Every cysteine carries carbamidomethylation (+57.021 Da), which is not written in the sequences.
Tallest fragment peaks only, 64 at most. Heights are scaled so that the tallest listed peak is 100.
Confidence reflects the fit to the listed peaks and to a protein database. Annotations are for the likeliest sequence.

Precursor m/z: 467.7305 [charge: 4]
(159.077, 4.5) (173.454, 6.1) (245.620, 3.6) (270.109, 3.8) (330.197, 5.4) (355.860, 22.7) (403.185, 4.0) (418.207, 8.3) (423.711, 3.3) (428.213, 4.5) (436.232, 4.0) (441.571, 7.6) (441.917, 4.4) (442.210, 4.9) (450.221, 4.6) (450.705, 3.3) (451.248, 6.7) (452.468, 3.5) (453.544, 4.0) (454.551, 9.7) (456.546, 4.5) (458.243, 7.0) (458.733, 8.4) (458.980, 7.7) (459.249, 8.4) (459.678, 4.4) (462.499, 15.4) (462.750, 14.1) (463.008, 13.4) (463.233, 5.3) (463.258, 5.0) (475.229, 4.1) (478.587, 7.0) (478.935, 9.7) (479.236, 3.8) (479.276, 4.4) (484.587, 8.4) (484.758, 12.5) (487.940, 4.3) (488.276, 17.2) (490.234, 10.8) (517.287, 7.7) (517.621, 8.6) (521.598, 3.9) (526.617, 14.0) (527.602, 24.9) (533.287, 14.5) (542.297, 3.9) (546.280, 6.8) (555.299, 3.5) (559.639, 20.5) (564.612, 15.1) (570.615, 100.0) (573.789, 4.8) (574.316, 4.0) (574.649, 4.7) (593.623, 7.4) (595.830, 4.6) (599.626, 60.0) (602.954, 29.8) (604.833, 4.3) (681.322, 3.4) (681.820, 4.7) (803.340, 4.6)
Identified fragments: 436.232 -> y_8(2+); 484.758 -> y_9(2+) +P; 533.287 -> y_10(2+) +P; 355.860 -> y_10(3+); 441.571 -> y_12(3+) +EK; 484.587 -> y_13(3+) +E; 527.602 -> y_14(3+) +E; 570.615 -> y_15(3+) +E; 428.213 -> y_15(4+); 599.626 -> y_16(3+) +S; 159.077 -> b_2 +AS; 803.340 -> b_7; 450.705 -> b_8(2+) +P; 270.109 -> b_3-18; 463.233 -> precursor-18(4+)
Shortlist: {"ASEEEEKPPASRGPMPR": 0.99}
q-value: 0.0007
From protein: NAC-alpha domain-containing protein 1 (Nacad, Q5SWP3)
Position in protein: 1173-1189
Measured neutral mass: 1866.893 Da

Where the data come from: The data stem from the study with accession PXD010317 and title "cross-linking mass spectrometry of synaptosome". organism=Mus musculus. Sample conditions: run type: fraction series; strain: C57BL/6; material: cerebellum; extract: synaptosome fraction; treatment: DSSO cross-linking; fraction: SCX fraction 18. The digestion used trypsin. MS instrument: LTQ Orbitrap Elite | fragmentation: CID.